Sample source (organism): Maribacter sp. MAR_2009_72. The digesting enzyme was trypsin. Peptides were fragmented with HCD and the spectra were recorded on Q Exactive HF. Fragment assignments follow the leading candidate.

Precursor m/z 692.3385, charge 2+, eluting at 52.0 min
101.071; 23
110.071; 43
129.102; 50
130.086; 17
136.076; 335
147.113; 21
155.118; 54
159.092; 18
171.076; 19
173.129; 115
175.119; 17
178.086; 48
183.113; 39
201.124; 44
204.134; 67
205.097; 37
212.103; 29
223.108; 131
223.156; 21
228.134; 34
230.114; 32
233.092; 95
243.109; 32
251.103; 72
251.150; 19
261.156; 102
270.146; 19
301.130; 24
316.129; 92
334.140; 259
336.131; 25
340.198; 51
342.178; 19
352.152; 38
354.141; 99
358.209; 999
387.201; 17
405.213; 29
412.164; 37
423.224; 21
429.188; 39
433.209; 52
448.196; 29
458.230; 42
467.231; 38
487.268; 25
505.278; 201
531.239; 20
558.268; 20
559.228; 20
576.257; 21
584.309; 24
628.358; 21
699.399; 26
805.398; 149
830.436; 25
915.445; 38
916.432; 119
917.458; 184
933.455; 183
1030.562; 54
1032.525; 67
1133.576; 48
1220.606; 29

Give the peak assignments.
101.071 immonium Q, 129.102 y1-H2O, 130.086 y1-NH3, 136.076 immonium Y, 147.113 y1, 159.092 immonium W, 173.129 int TV-CO, 183.113 int TV-H2O, 201.124 int TV, 204.134 y2, 212.103 int PGG, 223.108 a2, 228.134 int VQ, 233.092 b2-H2O, 243.109 int QN, 251.103 b2, 261.156 y3, 301.130 int NW, 334.140 b3-H2O, 340.198 y4-H2O, 342.178 int VQN, 352.152 b3, 358.209 y4, 429.188 int QNW, 433.209 b4-H2O, 448.196 int NWF, 467.231 y8++, 505.278 y5, 576.257 int QNWF, 805.398 y7, 916.432 y8-NH3, 933.455 y8, 1032.525 y9, 1133.576 y10, 1220.606 y11

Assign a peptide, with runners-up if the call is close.
YSTVQNWFPGGK
How sure: very high
Close rivals: none found